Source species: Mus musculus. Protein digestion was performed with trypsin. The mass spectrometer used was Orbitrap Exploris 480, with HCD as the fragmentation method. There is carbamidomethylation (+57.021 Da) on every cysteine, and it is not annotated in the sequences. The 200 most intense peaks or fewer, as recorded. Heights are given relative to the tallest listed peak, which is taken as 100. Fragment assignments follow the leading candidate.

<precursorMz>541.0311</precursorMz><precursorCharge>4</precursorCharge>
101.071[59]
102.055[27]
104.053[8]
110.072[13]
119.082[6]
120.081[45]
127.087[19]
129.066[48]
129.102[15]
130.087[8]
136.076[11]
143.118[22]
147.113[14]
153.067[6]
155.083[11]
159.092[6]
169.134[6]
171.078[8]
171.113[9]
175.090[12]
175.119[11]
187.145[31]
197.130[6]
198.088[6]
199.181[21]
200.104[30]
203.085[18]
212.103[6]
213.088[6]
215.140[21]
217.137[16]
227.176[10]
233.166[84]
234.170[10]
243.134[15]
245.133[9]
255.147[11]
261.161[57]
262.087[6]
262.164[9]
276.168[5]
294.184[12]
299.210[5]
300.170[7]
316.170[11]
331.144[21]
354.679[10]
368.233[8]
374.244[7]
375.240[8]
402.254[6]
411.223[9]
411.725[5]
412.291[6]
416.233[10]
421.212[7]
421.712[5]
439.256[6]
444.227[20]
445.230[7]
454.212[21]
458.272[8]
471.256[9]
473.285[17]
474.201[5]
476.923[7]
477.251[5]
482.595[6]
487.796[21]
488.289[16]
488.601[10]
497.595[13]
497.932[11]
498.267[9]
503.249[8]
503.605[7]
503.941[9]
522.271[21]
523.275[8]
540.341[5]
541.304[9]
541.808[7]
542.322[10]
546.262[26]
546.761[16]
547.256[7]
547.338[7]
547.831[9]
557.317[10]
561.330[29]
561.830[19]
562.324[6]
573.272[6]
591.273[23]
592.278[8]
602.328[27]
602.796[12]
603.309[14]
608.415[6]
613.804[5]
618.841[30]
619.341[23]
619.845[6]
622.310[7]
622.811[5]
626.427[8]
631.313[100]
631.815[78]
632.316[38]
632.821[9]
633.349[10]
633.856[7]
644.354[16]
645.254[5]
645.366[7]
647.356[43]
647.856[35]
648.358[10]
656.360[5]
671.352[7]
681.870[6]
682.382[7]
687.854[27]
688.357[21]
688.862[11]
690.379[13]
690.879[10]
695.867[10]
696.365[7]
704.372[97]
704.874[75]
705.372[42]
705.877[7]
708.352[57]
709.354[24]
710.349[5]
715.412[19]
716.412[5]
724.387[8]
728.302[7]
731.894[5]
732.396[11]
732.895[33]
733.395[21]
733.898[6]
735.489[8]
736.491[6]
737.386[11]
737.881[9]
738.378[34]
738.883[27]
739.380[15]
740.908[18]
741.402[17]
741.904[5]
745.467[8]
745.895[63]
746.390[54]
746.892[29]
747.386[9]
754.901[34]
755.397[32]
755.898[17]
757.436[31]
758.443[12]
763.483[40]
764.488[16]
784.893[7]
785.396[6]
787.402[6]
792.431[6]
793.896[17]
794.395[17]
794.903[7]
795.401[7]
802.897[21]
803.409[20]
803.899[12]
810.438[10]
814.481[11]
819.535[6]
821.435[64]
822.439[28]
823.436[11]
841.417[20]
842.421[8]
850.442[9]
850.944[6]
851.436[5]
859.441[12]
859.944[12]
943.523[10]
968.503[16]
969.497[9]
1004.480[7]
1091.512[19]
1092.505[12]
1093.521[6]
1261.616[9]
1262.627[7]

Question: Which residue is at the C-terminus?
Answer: Lysine, i.e. K.

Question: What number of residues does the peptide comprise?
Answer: Residue count: 19.

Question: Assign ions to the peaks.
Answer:
- y1 +K, 147.11
- y2 +F, 294.18
- y3 +C, 454.21
- y4 +H, 591.27
- y6 +HL, 841.42
- y6^2+, 421.21
- y7 +Y, 1004.48
- y8 +S, 1091.51
- y8^2+, 546.26
- y9^2+ +L, 602.80
- y10 +G, 1261.62
- y10^2+, 631.31
- y11^2+ +L, 687.85
- y12^2+ +T, 738.38
- y13^2+ +E, 802.90
- y14^2+ +I, 859.44
- b2 +GA, 129.07
- b3 +A, 200.10
- b4 +M, 331.14
- b5 +I, 444.23
- b6 +I, 557.32
- b8 +ET, 787.40
- y1-18, 129.10
- y1-17, 130.09
- y10-18^2+, 622.31
- y13-18^2+, 793.90
- y14-18^2+, 850.44
- a2, 101.07
- a5, 416.23
- int(AMI), 316.17
- E immonium, 102.06
- M immonium, 104.05
- H immonium, 110.07
- F immonium, 120.08
- Y immonium, 136.08
- y6^2+ iso1, 421.71
- b5 iso1, 445.23
- y8^2+ iso1, 546.76
- y4 iso1, 592.28
- y10-18^2+ iso1, 622.81
- y10^2+ iso1, 631.82
- y10^2+ iso2, 632.32
- y10^2+ iso3, 632.82
- y11^2+ iso1, 688.36
- y11^2+ iso2, 688.86
- y12^2+ iso1, 738.88
- y12^2+ iso2, 739.38
- y13-18^2+ iso1, 794.40
- y13-18^2+ iso2, 794.90
- y13-18^2+ iso3, 795.40
- y6 iso1, 842.42
- y14-18^2+ iso1, 850.94
- y14^2+ iso1, 859.94
- y10 iso1, 1262.63

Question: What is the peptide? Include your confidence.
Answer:
* GAAMIIETLGLSYHLHCFK - 99%
Likely co-fragmented peptide: LFLWM[Oxidation]VTR, 2+, precursor 541.30. Ions: y1 175.12, b2 261.16, y2 276.17, b3 374.24, y4 522.27, y5 708.35, y6 821.44, y7 968.50